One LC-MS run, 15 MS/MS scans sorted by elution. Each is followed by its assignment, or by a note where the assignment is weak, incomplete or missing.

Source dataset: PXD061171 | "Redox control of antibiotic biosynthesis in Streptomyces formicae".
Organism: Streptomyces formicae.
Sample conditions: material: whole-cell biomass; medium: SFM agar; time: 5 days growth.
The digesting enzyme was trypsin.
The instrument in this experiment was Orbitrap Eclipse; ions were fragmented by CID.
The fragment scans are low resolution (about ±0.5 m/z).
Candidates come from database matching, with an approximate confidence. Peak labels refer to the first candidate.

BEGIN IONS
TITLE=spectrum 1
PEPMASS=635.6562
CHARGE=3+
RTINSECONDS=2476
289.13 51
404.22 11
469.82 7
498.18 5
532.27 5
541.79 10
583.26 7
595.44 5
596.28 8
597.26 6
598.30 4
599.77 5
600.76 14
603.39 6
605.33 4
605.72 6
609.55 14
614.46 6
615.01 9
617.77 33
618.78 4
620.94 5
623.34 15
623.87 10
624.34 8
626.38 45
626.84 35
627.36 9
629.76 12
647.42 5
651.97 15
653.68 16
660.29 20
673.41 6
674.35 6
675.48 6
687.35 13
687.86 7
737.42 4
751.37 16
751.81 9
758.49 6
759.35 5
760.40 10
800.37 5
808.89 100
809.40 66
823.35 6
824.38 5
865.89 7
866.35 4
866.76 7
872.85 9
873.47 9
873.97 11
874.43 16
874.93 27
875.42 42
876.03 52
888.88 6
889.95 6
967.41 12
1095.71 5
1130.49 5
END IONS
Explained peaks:
289.13  y3 +GGR
404.22  y4 +N(+0.98)
532.27  y5 +Q
603.39  y6 +A
660.29  y7 +G
823.35  y8 +Y
967.41  y10 +GS
1130.49  y11 +Y
469.82  b6++
541.79  b8++ +GS
623.34  b9++ +Y
651.97  b10++ +G
687.35  b11++ +A
751.37  b12++ +Q
808.89  b13++ +N(+0.98)
865.89  b15++ +GG
758.49  b5-NH3
629.76  precursor-H2O+++
Possible sequences:
1. (+304.21)-RGGTVYGSYGAQN(+0.98)GGR - 0.99
Bonds covered: 9 of 15 | Observed mass: 1903.947 Da

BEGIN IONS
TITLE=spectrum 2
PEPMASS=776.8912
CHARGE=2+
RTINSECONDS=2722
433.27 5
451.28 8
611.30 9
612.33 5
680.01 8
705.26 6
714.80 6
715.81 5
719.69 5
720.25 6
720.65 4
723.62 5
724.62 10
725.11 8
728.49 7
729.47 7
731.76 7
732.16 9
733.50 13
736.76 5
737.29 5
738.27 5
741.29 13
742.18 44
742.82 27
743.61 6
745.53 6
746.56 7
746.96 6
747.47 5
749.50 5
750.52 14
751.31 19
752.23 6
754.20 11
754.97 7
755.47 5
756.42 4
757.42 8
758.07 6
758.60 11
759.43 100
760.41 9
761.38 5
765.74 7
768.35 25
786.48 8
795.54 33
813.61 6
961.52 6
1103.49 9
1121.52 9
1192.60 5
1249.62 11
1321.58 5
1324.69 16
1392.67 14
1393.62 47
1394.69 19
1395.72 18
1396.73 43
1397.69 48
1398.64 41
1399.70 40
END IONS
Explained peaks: nothing assigned
Possible sequences: no peptide assigned
Observed mass: 1551.768 Da

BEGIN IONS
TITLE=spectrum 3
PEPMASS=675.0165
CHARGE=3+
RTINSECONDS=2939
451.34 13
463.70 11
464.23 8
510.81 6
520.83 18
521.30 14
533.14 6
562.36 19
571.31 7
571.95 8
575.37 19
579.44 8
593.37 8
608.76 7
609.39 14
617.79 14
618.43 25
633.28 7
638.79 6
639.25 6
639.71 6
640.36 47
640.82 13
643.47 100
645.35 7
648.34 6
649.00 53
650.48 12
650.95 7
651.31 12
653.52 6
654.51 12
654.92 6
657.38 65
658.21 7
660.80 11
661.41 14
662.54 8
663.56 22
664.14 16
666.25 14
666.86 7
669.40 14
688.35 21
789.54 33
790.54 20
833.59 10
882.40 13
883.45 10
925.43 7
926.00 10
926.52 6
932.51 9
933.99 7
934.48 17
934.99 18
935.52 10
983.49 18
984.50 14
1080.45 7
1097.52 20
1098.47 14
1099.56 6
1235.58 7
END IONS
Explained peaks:
593.37  y5
882.40  y7 +C(+57.02)E
983.49  y8 +T
1097.52  y9 +N
617.79  y10++ +H
562.36  b3 +(+304.21)-GTV
661.41  b4 +V
789.54  b5 +Q
463.70  b6++ +H
520.83  b7++ +N
571.31  b8++ +T
575.37  y5-H2O
1080.45  y9-NH3
608.76  y10-H2O++
643.47  b4-H2O
662.54  b4 isotope
790.54  b5 isotope
1098.47  y9 isotope
Possible sequences:
1. (+304.21)-GTVVQHNTC(+57.02)EYAIAR - 0.99
Bonds covered: 7 of 14 | Observed mass: 2022.028 Da

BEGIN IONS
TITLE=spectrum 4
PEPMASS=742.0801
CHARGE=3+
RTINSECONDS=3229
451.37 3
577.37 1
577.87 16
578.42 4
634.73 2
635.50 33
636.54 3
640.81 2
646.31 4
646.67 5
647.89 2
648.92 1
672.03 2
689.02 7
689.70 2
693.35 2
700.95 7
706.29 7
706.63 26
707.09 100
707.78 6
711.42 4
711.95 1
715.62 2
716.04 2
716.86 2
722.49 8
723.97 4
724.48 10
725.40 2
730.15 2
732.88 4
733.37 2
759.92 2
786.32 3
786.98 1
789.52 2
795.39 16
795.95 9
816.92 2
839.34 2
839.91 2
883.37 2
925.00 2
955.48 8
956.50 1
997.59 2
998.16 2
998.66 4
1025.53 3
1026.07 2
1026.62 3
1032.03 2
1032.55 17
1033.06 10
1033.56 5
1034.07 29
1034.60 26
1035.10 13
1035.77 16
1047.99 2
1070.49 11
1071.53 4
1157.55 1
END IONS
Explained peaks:
451.37  y1 +K(+304.21)
577.87  y5++
955.48  b6
1070.49  b7 +D
795.39  b9++ +SK(+304.21)
635.50  y3 or y6++
956.50  b6 isotope
1071.53  b7 isotope
Possible sequences:
1. (+304.21)-ASETFDDSK(+304.21)PSK(+304.21) - 0.99
Bonds covered: 4 of 11 | Observed mass: 2223.218 Da

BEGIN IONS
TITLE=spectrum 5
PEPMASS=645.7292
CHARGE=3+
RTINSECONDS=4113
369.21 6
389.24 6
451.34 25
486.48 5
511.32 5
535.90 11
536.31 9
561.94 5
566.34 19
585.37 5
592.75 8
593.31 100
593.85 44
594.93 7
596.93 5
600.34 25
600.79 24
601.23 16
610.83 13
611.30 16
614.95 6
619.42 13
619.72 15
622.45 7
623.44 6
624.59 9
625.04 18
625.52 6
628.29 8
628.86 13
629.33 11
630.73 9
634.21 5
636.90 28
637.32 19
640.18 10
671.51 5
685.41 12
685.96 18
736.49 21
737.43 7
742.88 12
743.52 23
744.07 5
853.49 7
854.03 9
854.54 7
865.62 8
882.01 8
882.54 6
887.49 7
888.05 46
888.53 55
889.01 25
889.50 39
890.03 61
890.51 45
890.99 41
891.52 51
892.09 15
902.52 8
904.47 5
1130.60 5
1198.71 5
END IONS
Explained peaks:
451.34  y1 +K(+304.21)
566.34  y2 +D
736.49  y4 +GI
865.62  y5 +E
1198.71  y8 +FSV
486.48  b3++ +(+304.21)-K(+304.21)FS
535.90  b4++ +V
600.79  b5++ +E
628.86  b6++ +G
685.41  b7++ +I
742.88  b8++ +D
Possible sequences:
1. (+304.21)-K(+304.21)FSVEGIDK(+304.21) - 0.85
Bonds covered: 7 of 8 | Observed mass: 1934.166 Da

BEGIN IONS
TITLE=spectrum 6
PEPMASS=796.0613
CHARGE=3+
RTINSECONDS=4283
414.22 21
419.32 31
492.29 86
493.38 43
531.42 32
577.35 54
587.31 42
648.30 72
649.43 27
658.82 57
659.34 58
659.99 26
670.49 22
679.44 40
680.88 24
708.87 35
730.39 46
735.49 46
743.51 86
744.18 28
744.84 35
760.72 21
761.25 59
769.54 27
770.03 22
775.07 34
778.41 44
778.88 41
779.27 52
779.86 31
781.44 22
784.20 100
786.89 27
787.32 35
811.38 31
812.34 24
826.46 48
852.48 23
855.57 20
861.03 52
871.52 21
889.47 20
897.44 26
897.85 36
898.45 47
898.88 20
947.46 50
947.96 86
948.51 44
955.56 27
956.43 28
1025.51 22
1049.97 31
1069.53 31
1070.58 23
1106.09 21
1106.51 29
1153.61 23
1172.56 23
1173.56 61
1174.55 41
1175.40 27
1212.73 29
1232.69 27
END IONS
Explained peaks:
492.29  y4
648.30  y6 +GV
811.38  y7 +Y
898.45  y8 +S
955.56  y9 +G
1069.53  y10 +N
1232.69  y11 +Y
680.88  y12++ +Q
419.32  b1 +(+304.21)-N
679.44  b3 +PY
826.46  b4 +F
897.44  b5 +A
1025.51  b6 +Q
1153.61  b7 +Q
897.85  b13++
947.46  b14++ +V
1049.97  b16++ +GM(+15.99)
1106.51  b17++ +I
735.49  b10-H2O++
744.84  y13++ or b10++
649.43  y6 isotope
1070.58  y10 isotope
Possible sequences:
1. (+304.21)-NPYFAQQYNGSYGVGM(+15.99)IR picked at isotope +1 - 0.99
Bonds covered: 15 of 17 | Observed mass: 2385.162 Da (M+1 peak)

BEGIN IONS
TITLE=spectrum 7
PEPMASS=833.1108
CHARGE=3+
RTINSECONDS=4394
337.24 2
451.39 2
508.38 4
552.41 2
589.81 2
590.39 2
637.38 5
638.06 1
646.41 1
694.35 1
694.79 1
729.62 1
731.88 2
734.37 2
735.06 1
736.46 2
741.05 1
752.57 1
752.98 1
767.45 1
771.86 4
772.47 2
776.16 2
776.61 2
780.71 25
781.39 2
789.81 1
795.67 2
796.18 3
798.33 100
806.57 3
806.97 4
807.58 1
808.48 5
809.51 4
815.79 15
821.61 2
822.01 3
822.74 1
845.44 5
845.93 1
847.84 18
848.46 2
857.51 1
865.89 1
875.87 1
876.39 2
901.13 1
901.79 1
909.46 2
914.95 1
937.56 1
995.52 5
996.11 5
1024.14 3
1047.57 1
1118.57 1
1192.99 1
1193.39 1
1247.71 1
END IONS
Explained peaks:
451.39  y1 +K(+304.21)
508.38  y2 +G
808.48  y4 +NW
845.44  b14++
995.52  b16++ +NW
1024.14  b17++ +G
Possible sequences:
1. (+304.21)-ATIGEVGN(+0.98)AEQSNINWGK(+304.21) - 0.85
Bonds covered: 3 of 17 | Observed mass: 2496.311 Da

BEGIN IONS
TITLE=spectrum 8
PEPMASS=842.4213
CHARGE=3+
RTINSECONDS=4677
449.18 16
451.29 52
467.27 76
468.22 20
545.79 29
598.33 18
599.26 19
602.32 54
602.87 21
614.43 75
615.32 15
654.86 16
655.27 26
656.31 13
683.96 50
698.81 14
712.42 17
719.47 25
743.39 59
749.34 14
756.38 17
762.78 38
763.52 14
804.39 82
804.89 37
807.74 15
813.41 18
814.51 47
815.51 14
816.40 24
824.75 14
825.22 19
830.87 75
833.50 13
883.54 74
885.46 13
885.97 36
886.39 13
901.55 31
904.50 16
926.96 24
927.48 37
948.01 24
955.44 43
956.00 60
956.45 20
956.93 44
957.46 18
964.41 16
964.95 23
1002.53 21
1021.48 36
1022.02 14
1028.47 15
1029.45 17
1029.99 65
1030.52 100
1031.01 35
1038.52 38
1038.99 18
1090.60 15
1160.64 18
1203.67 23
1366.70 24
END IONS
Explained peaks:
467.27  y4
598.33  y5 +M
655.27  y6 +G
756.38  y7 +T
1028.47  y10 +GNT
719.47  b4
698.81  b10++
749.34  b11++ +T
885.46  b14++ +GNT
964.95  b16++ +TG
1029.99  b17++ +M
449.18  y4-H2O
926.96  b15-H2O++
955.44  b16-H2O++
468.22  y4 isotope
656.31  y6 isotope
Possible sequences:
1. (+304.21)-TTIVFENSEATGNTTGMPHTL - 0.90
Bonds covered: 7 of 20 | Observed mass: 2524.242 Da

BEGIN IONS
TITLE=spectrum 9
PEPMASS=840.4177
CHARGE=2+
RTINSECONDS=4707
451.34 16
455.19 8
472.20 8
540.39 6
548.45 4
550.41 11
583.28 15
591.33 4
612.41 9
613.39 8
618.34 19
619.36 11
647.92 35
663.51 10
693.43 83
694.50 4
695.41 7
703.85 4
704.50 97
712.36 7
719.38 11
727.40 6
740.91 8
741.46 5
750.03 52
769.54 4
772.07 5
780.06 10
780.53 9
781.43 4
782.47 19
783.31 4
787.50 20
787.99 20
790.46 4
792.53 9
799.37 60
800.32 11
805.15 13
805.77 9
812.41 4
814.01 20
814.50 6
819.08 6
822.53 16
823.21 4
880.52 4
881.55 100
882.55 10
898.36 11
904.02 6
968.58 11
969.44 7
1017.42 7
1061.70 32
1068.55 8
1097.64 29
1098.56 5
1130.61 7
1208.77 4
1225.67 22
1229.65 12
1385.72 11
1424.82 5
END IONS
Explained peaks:
455.19  y3 +C(+57.02)LY
583.28  y4 +Q
712.36  y5 +E
799.37  y6 +S
898.36  y7 +V
1068.55  y9 +GL
612.41  b3 +(+304.21)-GSY
782.47  b5 +GL
881.55  b6 +V
968.58  b7 +S
1097.64  b8 +E
1225.67  b9 +Q
1385.72  b10 +C(+57.02)
695.41  y5-NH3
880.52  y7-H2O
1208.77  b9-NH3
783.31  b5 isotope
800.32  y6 isotope
882.55  b6 isotope
969.44  b7 isotope
1098.56  b8 isotope
Possible sequences:
1. (+304.21)-GSYGLVSEQC(+57.02)LY - 0.99
Bonds covered: 7 of 11 | Observed mass: 1678.821 Da

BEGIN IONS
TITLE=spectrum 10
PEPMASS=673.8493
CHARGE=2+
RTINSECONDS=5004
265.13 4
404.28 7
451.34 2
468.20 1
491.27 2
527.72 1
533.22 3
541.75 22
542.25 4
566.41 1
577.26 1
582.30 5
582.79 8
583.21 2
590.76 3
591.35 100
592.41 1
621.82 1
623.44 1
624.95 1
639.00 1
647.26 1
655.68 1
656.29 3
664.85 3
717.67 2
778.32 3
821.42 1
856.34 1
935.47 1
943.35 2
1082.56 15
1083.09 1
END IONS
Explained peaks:
265.13  y2 +VF
943.35  y8
404.28  b1 +(+304.21)-V
821.42  b5
935.47  b6 +N
1082.56  b7 +F
664.85  precursor-H2O++
Possible sequences:
1. (+304.21)-VSSDQNFVF - 0.90
Bonds covered: 4 of 8 | Observed mass: 1345.684 Da

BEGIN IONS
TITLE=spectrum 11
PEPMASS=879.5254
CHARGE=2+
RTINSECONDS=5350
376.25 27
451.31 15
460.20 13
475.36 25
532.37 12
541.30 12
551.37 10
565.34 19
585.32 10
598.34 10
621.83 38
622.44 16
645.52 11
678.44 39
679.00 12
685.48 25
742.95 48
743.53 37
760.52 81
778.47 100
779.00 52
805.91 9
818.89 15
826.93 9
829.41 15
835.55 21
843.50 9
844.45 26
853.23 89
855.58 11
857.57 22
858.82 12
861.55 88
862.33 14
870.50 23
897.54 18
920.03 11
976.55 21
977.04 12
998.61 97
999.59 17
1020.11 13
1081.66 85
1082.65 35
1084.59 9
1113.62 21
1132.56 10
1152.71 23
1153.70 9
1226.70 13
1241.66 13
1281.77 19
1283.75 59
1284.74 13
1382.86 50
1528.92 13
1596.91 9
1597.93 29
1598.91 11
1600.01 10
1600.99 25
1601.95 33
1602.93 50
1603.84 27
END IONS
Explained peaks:
897.54  y9
998.61  y10 +T
1113.62  y11 +D
1226.70  y12 +L
1283.75  y13 +G
1382.86  y14 +V
376.25  b1 +(+304.21)-A
475.36  b2 +V
532.37  b3 +G
645.52  b4 +L
760.52  b5 +D
861.55  b6 +T
843.50  b6-H2O
870.50  precursor-H2O++
999.59  y10 isotope
1284.74  y13 isotope
Possible sequences:
1. (+304.21)-AVGLDTPASAVALLR - 0.90
Bonds covered: 6 of 14 | Observed mass: 1757.036 Da

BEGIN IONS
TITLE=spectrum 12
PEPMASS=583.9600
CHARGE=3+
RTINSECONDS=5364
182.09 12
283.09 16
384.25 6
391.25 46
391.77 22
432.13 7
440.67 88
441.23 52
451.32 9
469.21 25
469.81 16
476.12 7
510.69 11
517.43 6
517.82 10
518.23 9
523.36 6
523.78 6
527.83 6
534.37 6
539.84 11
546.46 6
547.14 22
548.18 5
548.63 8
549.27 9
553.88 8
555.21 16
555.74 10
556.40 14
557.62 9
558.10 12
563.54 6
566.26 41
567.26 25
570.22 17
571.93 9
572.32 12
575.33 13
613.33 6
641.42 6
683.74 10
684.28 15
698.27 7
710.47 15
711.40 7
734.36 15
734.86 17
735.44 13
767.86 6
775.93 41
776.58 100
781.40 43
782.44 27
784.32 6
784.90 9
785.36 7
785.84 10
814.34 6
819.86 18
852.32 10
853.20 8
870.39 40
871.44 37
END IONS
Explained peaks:
182.09  y1 +Y
283.09  y2 +T
384.25  y3 +T
570.22  y4 +W
698.27  y6 +GA
870.39  y8 +GD
710.47  b3 +(+304.21)-IEY
781.40  b4 +A
391.25  b4++
469.21  b6++ +VG
555.21  b8++ +DG
684.28  b10++ +AW
734.86  b11++ +T
784.90  b12++ +T
517.82  b7-H2O++
775.93  b12-H2O++
711.40  b3 isotope
782.44  b4 isotope
Possible sequences:
1. (+304.21)-IEYAVGDGAWTTY - 0.90
Bonds covered: 10 of 12 | Observed mass: 1748.858 Da

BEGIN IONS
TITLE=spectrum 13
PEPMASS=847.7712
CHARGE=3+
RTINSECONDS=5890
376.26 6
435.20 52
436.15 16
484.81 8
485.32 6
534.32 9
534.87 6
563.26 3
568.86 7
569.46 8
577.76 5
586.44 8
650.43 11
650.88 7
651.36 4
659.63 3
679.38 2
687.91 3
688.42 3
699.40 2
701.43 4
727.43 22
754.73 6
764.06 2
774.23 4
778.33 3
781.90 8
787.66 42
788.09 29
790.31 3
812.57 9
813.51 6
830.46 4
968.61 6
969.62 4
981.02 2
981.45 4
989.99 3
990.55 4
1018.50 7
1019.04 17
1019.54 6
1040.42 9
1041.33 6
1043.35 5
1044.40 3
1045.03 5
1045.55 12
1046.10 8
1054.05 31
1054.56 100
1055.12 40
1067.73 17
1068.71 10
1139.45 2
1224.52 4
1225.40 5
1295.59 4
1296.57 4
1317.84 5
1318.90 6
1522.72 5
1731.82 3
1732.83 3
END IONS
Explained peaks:
435.20  y4
563.26  y6 +GA
1224.52  y13
376.26  b1 +(+304.21)-A
586.44  b3 +PI
699.40  b4 +L
812.57  b5 +I
968.61  b7 +GV
1067.73  b8 +V
534.32  b8++
1317.84  b10 +SY
687.91  b11++ +G
989.99  b17++
1018.50  b18++ +G
1054.05  b19++ +A
981.02  b17-H2O++
1045.03  b19-H2O++
436.15  y4 isotope
813.51  b5 isotope
969.62  b7 isotope
1068.71  b8 isotope
Possible sequences:
1. (+304.21)-APILIGVVSYGDGC(+57.02)GSQGAPGVY - 0.90
Bonds covered: 11 of 22 | Observed mass: 2540.292 Da

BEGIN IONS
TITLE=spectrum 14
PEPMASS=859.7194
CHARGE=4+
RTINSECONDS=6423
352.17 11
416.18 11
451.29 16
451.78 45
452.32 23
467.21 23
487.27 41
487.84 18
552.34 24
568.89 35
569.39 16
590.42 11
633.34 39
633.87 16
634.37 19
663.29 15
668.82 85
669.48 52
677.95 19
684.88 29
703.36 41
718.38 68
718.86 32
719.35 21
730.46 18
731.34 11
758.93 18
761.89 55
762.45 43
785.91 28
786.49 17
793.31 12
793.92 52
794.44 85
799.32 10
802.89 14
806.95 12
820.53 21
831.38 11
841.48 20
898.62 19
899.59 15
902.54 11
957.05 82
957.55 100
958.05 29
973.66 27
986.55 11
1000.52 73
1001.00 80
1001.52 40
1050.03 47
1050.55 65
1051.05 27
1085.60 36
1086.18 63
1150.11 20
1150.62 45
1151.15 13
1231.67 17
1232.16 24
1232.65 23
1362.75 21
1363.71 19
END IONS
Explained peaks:
957.55  y17++
1001.00  y18++ +S
1050.55  y19++ +V
1150.62  y21++ +EA
1232.16  y22++ +Y
590.42  b3 +(+304.21)-VDA
703.36  b4 +L
831.38  b5 +Q
902.54  b6 +A
973.66  b7 +A
1085.60  b19++
Possible sequences:
1. (+304.21)-VDALQAAYEAVSPAAVLVPSSAEGK(+304.21)EIAA - 0.90
Bonds covered: 10 of 28 | Observed mass: 3434.848 Da

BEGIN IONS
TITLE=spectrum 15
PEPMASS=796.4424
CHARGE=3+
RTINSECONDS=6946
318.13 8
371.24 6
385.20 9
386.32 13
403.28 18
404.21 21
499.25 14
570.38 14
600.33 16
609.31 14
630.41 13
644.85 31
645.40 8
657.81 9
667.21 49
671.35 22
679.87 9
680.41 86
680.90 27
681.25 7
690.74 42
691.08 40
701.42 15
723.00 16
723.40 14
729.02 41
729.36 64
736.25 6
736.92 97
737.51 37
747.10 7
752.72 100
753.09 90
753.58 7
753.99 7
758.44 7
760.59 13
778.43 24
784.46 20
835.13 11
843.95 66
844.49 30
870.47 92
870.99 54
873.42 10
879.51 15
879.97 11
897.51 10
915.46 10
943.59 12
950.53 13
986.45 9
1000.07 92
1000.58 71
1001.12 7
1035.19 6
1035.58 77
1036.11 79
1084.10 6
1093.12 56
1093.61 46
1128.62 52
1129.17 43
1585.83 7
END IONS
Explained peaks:
318.13  y3 +DAL
630.41  y6 +QIA
701.42  y7 +A
915.46  y9 +LT
950.53  b6
609.31  b9++ +PVA
644.85  b10++ +A
680.41  b11++ +A
736.92  b12++ +L
1585.83  b13 +L
843.95  b14++ +T
879.51  b15++ +A
943.59  b16++ +Q
1000.07  b17++ +I
1035.58  b18++ +A
1093.12  b19++ +D
1128.62  b20++ +A
371.24  y4-H2O
897.51  y9-H2O
671.35  b11-H2O++
835.13  b14-H2O++
870.47  b15-H2O++
1084.10  b19-H2O++
784.46  y8-H2O or b13-H2O++
Possible sequences:
1. (+304.21)-ENGPFTPVAAALLTAQIADAL - 0.90
Bonds covered: 13 of 20 | Observed mass: 2386.305 Da